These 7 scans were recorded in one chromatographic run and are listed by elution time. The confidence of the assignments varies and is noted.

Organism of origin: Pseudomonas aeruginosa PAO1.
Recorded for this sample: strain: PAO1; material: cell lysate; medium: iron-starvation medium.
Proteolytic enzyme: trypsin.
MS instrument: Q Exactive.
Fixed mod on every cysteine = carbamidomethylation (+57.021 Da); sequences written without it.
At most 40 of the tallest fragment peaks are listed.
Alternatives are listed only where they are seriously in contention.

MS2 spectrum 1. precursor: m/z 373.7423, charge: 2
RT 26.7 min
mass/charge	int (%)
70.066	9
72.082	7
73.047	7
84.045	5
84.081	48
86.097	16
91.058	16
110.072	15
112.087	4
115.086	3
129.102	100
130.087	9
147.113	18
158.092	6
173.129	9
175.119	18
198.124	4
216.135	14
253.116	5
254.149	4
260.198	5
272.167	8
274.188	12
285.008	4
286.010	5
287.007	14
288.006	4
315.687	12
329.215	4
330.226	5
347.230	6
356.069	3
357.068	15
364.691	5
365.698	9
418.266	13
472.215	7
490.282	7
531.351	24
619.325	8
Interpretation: SKIASIK
Assignment confidence: 0.90
Other candidates: nothing close
Mods: none; Formula: C33H63N9O10
Identified fragments: immonium K-17 84.08; immonium L/I 86.10; y1-18 129.10; y1-17 130.09; y1 147.11; b2-18 198.12; b2 216.14; y2 260.20; b3 329.22; y6^2+ 330.23; y3 347.23; y4 418.27; y5 531.35

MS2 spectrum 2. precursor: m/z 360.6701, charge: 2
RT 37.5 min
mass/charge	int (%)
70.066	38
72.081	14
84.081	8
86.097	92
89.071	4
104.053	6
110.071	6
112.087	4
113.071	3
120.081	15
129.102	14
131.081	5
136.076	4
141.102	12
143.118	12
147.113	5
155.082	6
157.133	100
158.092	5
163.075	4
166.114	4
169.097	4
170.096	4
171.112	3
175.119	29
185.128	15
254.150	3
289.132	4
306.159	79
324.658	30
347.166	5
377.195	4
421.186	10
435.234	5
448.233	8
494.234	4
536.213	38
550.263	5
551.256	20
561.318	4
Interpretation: unassigned

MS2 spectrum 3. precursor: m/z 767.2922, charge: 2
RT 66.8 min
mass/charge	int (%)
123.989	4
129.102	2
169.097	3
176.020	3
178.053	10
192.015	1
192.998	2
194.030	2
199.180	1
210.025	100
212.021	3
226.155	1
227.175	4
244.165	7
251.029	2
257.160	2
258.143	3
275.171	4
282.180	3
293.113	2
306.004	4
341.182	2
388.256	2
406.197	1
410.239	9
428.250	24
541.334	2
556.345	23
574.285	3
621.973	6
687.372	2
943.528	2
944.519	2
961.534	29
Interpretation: none found

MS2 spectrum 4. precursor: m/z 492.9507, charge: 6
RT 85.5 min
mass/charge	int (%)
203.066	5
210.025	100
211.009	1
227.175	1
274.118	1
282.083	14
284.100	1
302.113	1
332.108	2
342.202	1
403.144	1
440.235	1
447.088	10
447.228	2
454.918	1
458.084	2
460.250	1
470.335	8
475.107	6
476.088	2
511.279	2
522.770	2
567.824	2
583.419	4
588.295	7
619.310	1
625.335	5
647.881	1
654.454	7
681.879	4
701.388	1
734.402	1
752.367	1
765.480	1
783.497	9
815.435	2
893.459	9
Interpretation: no reliable match

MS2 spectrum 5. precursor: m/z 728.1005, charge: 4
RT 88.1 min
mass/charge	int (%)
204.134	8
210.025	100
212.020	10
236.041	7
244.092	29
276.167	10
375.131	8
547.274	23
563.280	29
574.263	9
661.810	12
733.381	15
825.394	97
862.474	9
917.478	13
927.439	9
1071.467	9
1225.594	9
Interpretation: LDGTSDKTGTGNLPVMNDGKPRDDYSR
Assignment confidence: 0.60
Other candidates: nothing close
Identified fragments: y9^2+ 547.27; b12^2+ 574.26; y11^2+ 661.81; y14^2+ 825.39
Probable co-eluting peptide: DGAMVGQSAALGSTDSGLTADTR, 3+, precursor 727.68. Ions: b3 244.09; y2 276.17; b4 375.13; y5 563.28; y7 733.38

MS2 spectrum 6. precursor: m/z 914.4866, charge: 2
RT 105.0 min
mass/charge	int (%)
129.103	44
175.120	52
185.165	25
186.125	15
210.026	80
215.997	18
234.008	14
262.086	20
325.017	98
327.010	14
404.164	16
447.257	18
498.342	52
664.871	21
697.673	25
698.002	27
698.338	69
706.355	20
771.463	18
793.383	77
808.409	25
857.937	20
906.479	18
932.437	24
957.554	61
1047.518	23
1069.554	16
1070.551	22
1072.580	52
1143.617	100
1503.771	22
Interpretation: LVGDDGKADSVCLPLLR
Assignment confidence: 0.99
Other candidates: nothing close
Mods: only the fixed ones; Formula: C78H134N22O26S; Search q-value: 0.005
Identified fragments: y1 175.12; a2 185.17; y4 498.34; y12^2+ 664.87; y6 771.46; y15^2+ 808.41; y16^2+ 857.94; y8 957.55; y9 1072.58; y10 1143.62

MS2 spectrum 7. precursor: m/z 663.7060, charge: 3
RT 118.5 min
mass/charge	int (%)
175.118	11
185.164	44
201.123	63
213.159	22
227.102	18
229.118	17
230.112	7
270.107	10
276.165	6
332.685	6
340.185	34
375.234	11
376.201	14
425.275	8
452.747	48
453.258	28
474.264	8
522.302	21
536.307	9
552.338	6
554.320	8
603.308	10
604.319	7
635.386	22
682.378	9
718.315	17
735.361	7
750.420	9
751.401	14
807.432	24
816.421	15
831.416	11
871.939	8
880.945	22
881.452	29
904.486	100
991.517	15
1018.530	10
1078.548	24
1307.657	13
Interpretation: not identified